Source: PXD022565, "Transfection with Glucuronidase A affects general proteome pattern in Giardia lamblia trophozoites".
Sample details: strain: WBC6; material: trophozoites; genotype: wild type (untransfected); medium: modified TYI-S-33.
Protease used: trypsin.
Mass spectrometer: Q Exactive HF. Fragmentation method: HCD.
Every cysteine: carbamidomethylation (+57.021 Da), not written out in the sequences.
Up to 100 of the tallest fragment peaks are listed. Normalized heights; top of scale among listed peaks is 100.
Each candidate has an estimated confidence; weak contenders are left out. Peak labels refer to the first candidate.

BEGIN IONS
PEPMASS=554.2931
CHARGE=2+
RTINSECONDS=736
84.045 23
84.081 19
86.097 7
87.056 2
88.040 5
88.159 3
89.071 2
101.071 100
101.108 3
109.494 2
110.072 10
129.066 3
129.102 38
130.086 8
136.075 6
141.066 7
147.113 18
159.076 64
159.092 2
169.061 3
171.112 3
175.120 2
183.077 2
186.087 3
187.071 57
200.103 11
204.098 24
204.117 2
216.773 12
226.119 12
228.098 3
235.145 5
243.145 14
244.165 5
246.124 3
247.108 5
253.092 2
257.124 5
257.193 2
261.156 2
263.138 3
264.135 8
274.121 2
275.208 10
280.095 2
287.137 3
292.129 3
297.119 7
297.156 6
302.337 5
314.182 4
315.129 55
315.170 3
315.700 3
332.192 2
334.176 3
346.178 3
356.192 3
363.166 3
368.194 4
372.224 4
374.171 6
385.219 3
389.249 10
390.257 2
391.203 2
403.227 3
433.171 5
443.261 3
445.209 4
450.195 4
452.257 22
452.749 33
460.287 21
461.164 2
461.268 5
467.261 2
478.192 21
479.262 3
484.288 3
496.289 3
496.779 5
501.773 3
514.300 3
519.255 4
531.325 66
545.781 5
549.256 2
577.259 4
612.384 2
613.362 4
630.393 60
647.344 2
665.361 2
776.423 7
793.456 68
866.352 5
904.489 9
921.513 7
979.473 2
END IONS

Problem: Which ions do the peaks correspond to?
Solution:
- 147.113: y(1) +K
- 275.208: y(2) +K
- 389.249: y(3) +N
- 460.287: y(4) +A
- 531.325: y(5) +A
- 630.393: y(6) +V
- 315.700: y(6) 2+
- 793.456: y(7) +Y
- 921.513: y(8) +Q
- 496.779: y(9) 2+ +A
- 187.071: b(2) +DA
- 315.129: b(3) +Q
- 478.192: b(4) +Y
- 577.259: b(5) +V
- 129.102: y(1)-H2O
- 130.086: y(1)-NH3
- 372.224: y(3)-NH3
- 443.261: y(4)-NH3
- 514.300: y(5)-NH3
- 613.362: y(6)-NH3
- 776.423: y(7)-NH3
- 904.489: y(8)-NH3
- 452.749: y(8)-NH3 2+
- 169.061: b(2)-H2O
- 297.119: b(3)-H2O
- 461.164: b(4)-NH3
- 88.040: a(1)
- 159.076: a(2)
- 287.137: a(3)
- 450.195: a(4)
- 545.781: parent-NH3 2+
- 171.112: int(VA)
- 186.087: int(AN)
- 200.103: int(AQ)
- 235.145: int(YV-CO)
- 243.145: int(NK)
- 257.124: int(AAN)
- 263.138: int(YV)
- 264.135: int(QY-CO)
- 292.129: int(QY)
- 314.182: int(ANK)
- 334.176: int(YVA)
- 356.192: int(VAAN)
- 363.166: int(AQY)
- 385.219: int(AANK)
- 84.045: immonium Q-NH3
- 84.081: immonium K-NH3
- 87.056: immonium N
- 101.071: immonium Q
- 101.108: immonium K
- 136.075: immonium Y

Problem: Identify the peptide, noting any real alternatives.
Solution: DAQYVAANKK
P(correct): 99%

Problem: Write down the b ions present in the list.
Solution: b2, b3, b4 and b5.

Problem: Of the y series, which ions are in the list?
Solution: y1, y2, y3, y4, y5, y6, y7, y8 and y9.

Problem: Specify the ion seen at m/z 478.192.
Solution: m/z: 478.192 | Ion: b(4) | Description: the first 4 residues (DAQY), charge 1+